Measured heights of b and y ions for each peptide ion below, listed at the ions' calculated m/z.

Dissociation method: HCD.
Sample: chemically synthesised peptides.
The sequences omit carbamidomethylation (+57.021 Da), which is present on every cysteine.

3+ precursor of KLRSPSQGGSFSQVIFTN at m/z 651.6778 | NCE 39
133.061   100 = y1
234.108   79 = y2
242.186   3 = b2
381.177   9 = y3
398.287   7 = b3
399.235   4 = b7^2+
456.257   6 = b9^2+
485.319   3 = b4
499.773   25 = b10^2+
573.307   30 = b11^2+
616.823   30 = b12^2+
680.852   55 = b13^2+
721.388   6 = y6
730.386   29 = b14^2+
797.463   16 = b7
854.484   6 = b8
911.506   8 = b9
998.538   9 = b10
1145.606   6 = b11
1360.697   5 = b13

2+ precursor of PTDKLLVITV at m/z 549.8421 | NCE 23
118.086   8 = y1
199.108   6 = b2
219.134   100 = y2
314.135   1 = b3
332.218   16 = y3
384.237   6 = b7^2+
431.286   5 = y4
440.779   28 = b8^2+
442.230   4 = b4
491.303   60 = b9^2+
555.314   6 = b5
668.398   18 = b6
767.466   47 = b7
880.550   98 = b8
900.576   8 = y8
981.598   11 = b9
1001.624   7 = y9

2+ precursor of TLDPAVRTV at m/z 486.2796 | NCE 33
215.139   17 = b2
321.700   18 = y6^2+
330.166   8 = b3
375.235   3 = y3
379.214   1 = y7^2+
474.303   7 = y4
545.341   12 = y5
642.393   100 = y6
757.420   23 = y7

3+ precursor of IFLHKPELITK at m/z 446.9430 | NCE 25
147.113   6 = y1
248.160   8 = y2
261.160   24 = b2
350.716   7 = y6^2+
361.245   2 = y3
414.763   5 = y7^2+
433.250   2 = b7^2+
474.329   4 = y4
483.293   51 = y8^2+
489.792   3 = b8^2+
511.303   2 = b4
539.835   93 = y9^2+
546.334   3 = b9^2+
596.858   3 = b10^2+
603.371   1 = y5
613.369   100 = y10^2+
639.398   2 = b5
700.424   34 = y6
828.519   18 = y7
865.493   1 = b7
965.578   3 = y8
978.577   3 = b8

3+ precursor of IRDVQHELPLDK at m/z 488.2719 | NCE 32
147.113   30 = y1
236.642   2 = y4^2+
262.140   29 = y2
270.192   2 = b2
306.677   2 = b5^2+
375.206   44 = b6^2+
385.219   14 = b3
426.235   26 = y7^2+
439.728   100 = b7^2+
472.277   45 = y4
484.288   12 = b4
496.270   62 = b8^2+
539.798   2 = y9^2+
544.796   10 = b9^2+
585.361   23 = y5
597.312   1 = y10^2+
601.338   5 = b10^2+
612.346   65 = b5
658.852   11 = b11^2+
714.403   13 = y6
749.405   9 = b6
851.462   8 = y7
878.448   12 = b7
991.532   16 = b8

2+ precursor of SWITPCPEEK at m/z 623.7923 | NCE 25
147.113   1 = y1
274.119   100 = b2
276.155   1 = y2
380.171   8 = y6^2+
387.203   23 = b3
430.695   2 = y7^2+
487.237   2 = y8^2+
488.250   22 = b4
502.251   8 = y4
580.276   1 = y9^2+
662.281   3 = y5
759.334   80 = y6
860.382   72 = y7
973.466   64 = y8

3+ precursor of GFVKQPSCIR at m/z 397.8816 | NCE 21
175.119   3 = y1
205.097   23 = b2
288.203   5 = y2
304.166   4 = b3
316.663   19 = y5^2+
372.706   2 = b7^2+
380.692   2 = y6^2+
432.261   3 = b4
444.740   43 = y7^2+
448.234   29 = y3
494.274   100 = y8^2+
535.266   10 = y4
560.319   11 = b5
567.808   1 = y9^2+
632.318   50 = y5
760.377   24 = y6

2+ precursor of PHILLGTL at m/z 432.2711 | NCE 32
132.102   58 = y1
233.150   21 = y2
235.119   100 = b2
290.171   3 = y3
348.203   40 = b3
366.724   2 = b7^2+
461.287   40 = b4
574.371   15 = b5
631.393   22 = b6
732.440   6 = b7

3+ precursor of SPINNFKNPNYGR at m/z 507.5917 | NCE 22
185.092   22 = b2
232.140   4 = y2
298.176   12 = b3
303.653   55 = y5^2+
360.675   11 = y6^2+
395.204   11 = y3
401.216   3 = b7^2+
412.219   6 = b4
424.722   7 = y7^2+
458.238   8 = b8^2+
498.257   21 = y8^2+
506.764   1 = b9^2+
509.247   9 = y4
526.262   6 = b5
555.278   25 = y9^2+
563.786   3 = b10^2+
606.299   47 = y5
612.299   100 = y10^2+
645.317   3 = b11^2+
668.841   82 = y11^2+
673.330   10 = b6
673.828   1 = b12^2+
717.368   12 = y12^2+
720.342   19 = y6
801.425   17 = b7
915.468   11 = b8

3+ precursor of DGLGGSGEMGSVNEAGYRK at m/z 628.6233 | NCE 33
147.113   33 = y1
173.056   17 = b2
286.140   23 = b3
303.214   8 = y2
343.161   8 = b4
468.749   6 = y8^2+
512.265   6 = y9^2+
523.299   26 = y4
540.775   18 = y10^2+
594.336   26 = y5
606.296   32 = y11^2+
699.328   22 = y13^2+
723.378   20 = y6
742.844   16 = y14^2+
771.354   36 = y15^2+
799.865   100 = y16^2+
837.421   58 = y7
856.407   7 = y17^2+
936.490   23 = y8
1023.522   23 = y9
1080.543   72 = y10
1211.584   29 = y11
1397.648   7 = y13

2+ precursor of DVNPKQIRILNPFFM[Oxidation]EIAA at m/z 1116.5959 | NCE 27
215.103   4 = b2
329.146   5 = b3
426.198   3 = b4
550.254   6 = y5
682.352   5 = b6
697.323   3 = y6
768.438   6 = b13^2+
795.436   6 = b7
841.972   13 = b14^2+
915.490   20 = b15^2+
941.444   25 = y8
951.537   5 = b8
952.527   21 = y16^2+
980.011   80 = b16^2+
1009.548   6 = y17^2+
1036.553   100 = b17^2+
1055.487   8 = y9
1059.082   5 = y18^2+
1064.621   5 = b9
1072.072   68 = b18^2+
1177.705   21 = b10
1291.748   32 = b11
1535.869   4 = b13

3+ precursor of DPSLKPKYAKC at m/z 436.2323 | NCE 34
179.048   90 = y1
213.087   21 = b2
271.126   7 = y4^2+
300.119   10 = b3
307.143   29 = y2
335.173   3 = y5^2+
378.181   28 = y3
383.699   38 = y6^2+
447.747   41 = y7^2+
504.289   16 = y8^2+
541.244   29 = y4
547.805   100 = y9^2+
596.331   14 = y10^2+
669.339   7 = y5
766.392   65 = y6
894.487   7 = y7